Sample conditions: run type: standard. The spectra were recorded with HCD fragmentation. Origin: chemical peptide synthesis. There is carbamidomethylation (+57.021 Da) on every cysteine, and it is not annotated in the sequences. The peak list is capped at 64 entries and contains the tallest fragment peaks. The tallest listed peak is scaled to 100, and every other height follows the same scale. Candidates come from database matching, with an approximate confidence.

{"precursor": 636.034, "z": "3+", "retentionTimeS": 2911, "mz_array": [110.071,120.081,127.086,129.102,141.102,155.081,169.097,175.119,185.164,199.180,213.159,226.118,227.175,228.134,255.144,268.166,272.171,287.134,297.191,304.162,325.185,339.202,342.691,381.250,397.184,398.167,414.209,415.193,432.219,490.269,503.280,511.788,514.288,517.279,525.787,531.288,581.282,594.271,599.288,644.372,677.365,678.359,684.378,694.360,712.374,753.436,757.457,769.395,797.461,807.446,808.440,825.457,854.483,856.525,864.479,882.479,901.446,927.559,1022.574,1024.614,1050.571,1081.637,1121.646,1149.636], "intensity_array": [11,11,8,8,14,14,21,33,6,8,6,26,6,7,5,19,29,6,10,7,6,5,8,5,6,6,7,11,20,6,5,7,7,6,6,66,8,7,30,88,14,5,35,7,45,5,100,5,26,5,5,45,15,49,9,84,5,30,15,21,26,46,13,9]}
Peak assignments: y1 +R 175.119 | y2 +E 304.162 | y3 +Q 432.219 | y4 +V 531.288 | y5 +L 644.372 | y6 +L 757.457 | y7 +V 856.525 | y8 +A 927.559 | y9 +P 1024.614 | y10 +G 1081.637 | b3 +EQR 414.209 | b5 +AN 599.288 | b6 +L 712.374 | b7 +L 825.457 | b8 +G 882.479 | b9(2+) +P 490.269 | b10 +A 1050.571 | b10(2+) 525.787 | b11 +V 1149.636 | y2-17 287.134 | y3-17 415.193 | b3-17 397.184 | b5-18 581.282 | b6-18 694.360 | b7-18 807.446 | b10-17(2+) 517.279 | a6 684.378 | a7 797.461 | a8 854.483 | a10 1022.574 | a11 1121.646 | internal GP-28 127.086 | internal PA-28 141.102 | internal GP 155.081 | internal PA 169.097 | internal VL-28 185.164 | internal LL-28 199.180 | internal VL 213.159 | internal GPA 226.118 | internal LL 227.175 | internal NL 228.134 | internal LGP 268.166 | internal GPAV 325.185 | internal LGPA 339.202 | internal LLGP 381.250
Putative IDs:
1. EQRANLLGPAVLLVQER (confidence 99%)
Monoisotopic mass: 1905.0796 Da; Explained intensity: 86%; Neutral mass: 1905.080 Da; Order not shown by the fragments: E1-R3, A4-N5